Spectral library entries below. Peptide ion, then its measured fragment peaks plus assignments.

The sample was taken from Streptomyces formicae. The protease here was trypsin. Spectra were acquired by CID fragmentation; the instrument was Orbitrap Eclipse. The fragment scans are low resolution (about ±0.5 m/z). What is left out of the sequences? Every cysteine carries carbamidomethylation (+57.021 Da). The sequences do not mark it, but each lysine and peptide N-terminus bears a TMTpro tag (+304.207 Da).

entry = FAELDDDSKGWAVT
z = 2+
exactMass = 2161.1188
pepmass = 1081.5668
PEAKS
mass=452.3;height=3 b1
mass=523.3;height=2 b2
mass=652.4;height=4 b3
mass=765.5;height=3 b4
mass=806.4;height=2
mass=815.4;height=8 b9(2+)
mass=844.0;height=7 b10(2+)
mass=880.6;height=9 b5
mass=923.0;height=6
mass=933.6;height=3
mass=937.0;height=21 b11(2+)
mass=937.5;height=4
mass=958.5;height=3
mass=960.4;height=1
mass=963.6;height=2
mass=965.4;height=2
mass=972.2;height=1
mass=972.5;height=43 b12(2+)
mass=973.0;height=8
mass=974.3;height=1
mass=995.5;height=10 b6
mass=996.4;height=2 b6+i
mass=1008.1;height=7
mass=1008.8;height=1
mass=1013.0;height=4
mass=1022.1;height=100 b13(2+)
mass=1029.1;height=6
mass=1029.6;height=2
mass=1035.4;height=1
mass=1041.6;height=2
mass=1042.7;height=1
mass=1045.9;height=2
mass=1046.4;height=2
mass=1046.9;height=2
mass=1048.6;height=3
mass=1049.5;height=2
mass=1050.6;height=8
mass=1051.4;height=2
mass=1052.7;height=16 y7
mass=1053.5;height=2 y7+i
mass=1053.9;height=2
mass=1054.5;height=2
mass=1055.3;height=3
mass=1055.7;height=2
mass=1059.5;height=2
mass=1060.9;height=2
mass=1062.6;height=1
mass=1063.5;height=13
mass=1064.5;height=3
mass=1110.6;height=16 b7
mass=1111.4;height=2 b7+i
mass=1125.3;height=3
mass=1163.6;height=1
mass=1167.7;height=10 y8
mass=1168.7;height=1 y8+i
mass=1282.6;height=7 y9
mass=1283.6;height=2 y9+i
mass=1397.7;height=4 y10
mass=1510.8;height=4 y11
mass=1591.8;height=1
mass=1639.8;height=3 y12
mass=1710.9;height=4 y13
mass=1857.9;height=1
mass=1882.9;height=2
END
Estimated confidence: 99%

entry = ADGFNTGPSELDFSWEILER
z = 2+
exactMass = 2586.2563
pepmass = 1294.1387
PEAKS
mass=376.2;height=6 b1
mass=491.3;height=50 b2
mass=492.3;height=10 b2+i
mass=530.4;height=10 y4 or b3-H2O
mass=548.3;height=6 b3
mass=659.4;height=7 y5
mass=667.5;height=8 a4
mass=695.4;height=15 b4
mass=696.4;height=7 b4+i
mass=809.5;height=26 b5
mass=810.4;height=13 b5+i
mass=845.5;height=10 y6
mass=846.5;height=6 y6+i
mass=866.5;height=9
mass=892.5;height=7 b6-H2O
mass=910.5;height=21 b6
mass=911.4;height=13 b6+i
mass=932.5;height=16 y7
mass=933.5;height=16
mass=949.5;height=8 b7-H2O
mass=967.5;height=21 b7
mass=968.5;height=14 b7+i
mass=1079.6;height=93 y8
mass=1080.6;height=100
mass=1081.5;height=14
mass=1151.6;height=7 b9
mass=1194.6;height=20 y9
mass=1195.6;height=25
mass=1259.6;height=5
mass=1262.6;height=8 b10-H2O
mass=1263.6;height=13 b10-NH3
mass=1264.2;height=7
mass=1272.6;height=8
mass=1276.6;height=13
mass=1277.1;height=19
mass=1280.6;height=10 b10
mass=1307.7;height=16 y10
mass=1308.7;height=23
mass=1393.7;height=14 b11
mass=1394.7;height=15 b11+i
mass=1436.7;height=7 y11
mass=1437.7;height=11
mass=1490.7;height=6 b12-H2O
mass=1491.7;height=11 b12-NH3
mass=1492.7;height=8 b12-NH3+i
mass=1508.8;height=57 b12
mass=1509.8;height=70
mass=1510.8;height=13
mass=1620.8;height=24 y13
mass=1621.8;height=46
mass=1622.9;height=11
mass=1655.8;height=9 b13
mass=1656.8;height=17
mass=1677.8;height=30 y14
mass=1678.8;height=66
mass=1679.8;height=20
mass=1743.8;height=10
mass=1761.8;height=6 y15-NH3
mass=1778.8;height=14 y15
mass=1779.9;height=37
mass=1780.9;height=13
mass=1892.9;height=11 y16
mass=1893.9;height=31
mass=1894.9;height=10
END
Estimated confidence: 99%